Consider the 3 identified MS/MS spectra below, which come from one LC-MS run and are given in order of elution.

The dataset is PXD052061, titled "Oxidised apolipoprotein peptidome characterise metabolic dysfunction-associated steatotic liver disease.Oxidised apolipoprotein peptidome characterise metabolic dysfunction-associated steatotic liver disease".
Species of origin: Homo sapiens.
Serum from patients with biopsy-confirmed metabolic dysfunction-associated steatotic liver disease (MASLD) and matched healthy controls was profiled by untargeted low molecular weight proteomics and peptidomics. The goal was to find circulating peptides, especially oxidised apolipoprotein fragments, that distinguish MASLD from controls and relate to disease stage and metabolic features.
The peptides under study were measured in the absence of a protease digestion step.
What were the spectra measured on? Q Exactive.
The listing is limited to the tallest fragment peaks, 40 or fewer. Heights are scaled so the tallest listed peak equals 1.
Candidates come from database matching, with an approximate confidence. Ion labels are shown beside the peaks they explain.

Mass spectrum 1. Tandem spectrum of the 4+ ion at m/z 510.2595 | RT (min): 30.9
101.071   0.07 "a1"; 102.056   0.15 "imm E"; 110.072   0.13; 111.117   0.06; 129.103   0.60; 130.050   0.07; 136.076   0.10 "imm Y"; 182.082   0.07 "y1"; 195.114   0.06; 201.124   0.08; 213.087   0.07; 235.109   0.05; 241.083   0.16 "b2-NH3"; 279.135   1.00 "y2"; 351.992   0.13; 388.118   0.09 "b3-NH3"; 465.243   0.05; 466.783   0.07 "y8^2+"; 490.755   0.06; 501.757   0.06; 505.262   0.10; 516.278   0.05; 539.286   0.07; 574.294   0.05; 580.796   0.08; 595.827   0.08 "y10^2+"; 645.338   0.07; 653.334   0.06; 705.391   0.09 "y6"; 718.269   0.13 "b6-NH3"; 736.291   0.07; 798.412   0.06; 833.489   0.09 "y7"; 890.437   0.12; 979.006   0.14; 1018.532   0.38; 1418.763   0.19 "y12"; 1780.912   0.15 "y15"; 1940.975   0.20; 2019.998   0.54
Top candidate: QEM[Oxidation]SKDLEEVKAKVQPY
Conf.: almost certain
Mods: oxidation on M3; Precursor mass error: +0.0 ppm; Protein's organism: Homo sapiens; Order not shown by the fragments: Q1-E2, M3-K5, D6-L7, A12-Q15

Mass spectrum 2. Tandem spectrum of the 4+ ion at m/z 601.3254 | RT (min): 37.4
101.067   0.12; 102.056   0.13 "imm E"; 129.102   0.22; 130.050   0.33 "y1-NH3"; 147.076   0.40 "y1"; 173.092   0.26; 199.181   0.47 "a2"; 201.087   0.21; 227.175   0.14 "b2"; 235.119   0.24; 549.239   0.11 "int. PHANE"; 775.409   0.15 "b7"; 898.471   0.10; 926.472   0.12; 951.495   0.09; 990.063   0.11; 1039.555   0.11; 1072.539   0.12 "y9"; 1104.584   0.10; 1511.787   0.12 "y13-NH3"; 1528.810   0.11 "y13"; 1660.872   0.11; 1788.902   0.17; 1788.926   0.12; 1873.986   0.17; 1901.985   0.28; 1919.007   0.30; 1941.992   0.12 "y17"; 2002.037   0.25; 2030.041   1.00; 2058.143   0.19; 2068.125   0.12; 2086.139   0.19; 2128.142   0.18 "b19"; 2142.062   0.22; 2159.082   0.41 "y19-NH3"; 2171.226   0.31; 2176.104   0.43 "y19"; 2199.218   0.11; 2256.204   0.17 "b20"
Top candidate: LLPHANEVSQKIGDNLRELQQ
Conf.: highly likely
Mods: none; Precursor mass error: +0.5 ppm; Protein's organism: Homo sapiens; Order not shown by the fragments: P3-H4, A5-E7, S9-I12, G13-L19

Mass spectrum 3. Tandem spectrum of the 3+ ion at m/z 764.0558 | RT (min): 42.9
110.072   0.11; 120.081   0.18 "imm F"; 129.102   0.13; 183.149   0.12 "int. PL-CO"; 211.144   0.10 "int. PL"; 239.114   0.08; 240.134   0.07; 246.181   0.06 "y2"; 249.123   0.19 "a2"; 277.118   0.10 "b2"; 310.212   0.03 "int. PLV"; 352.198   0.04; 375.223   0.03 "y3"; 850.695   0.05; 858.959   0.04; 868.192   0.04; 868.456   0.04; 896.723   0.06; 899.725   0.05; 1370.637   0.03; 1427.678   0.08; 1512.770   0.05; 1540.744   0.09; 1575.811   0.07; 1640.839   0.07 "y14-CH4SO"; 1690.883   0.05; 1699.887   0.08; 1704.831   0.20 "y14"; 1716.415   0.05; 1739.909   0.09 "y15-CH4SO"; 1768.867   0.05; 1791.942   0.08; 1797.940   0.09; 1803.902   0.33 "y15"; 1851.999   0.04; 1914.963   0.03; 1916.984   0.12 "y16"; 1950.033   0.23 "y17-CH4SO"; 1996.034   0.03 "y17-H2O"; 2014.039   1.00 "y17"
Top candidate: FEPLVEDM[Oxidation]QRQWAGLVEKV
Conf.: highly likely
Mods: oxidation on M8; Precursor mass error: -0.3 ppm; Protein's organism: Homo sapiens; Order not shown by the fragments: F1-E2, E6-V16, K18-V19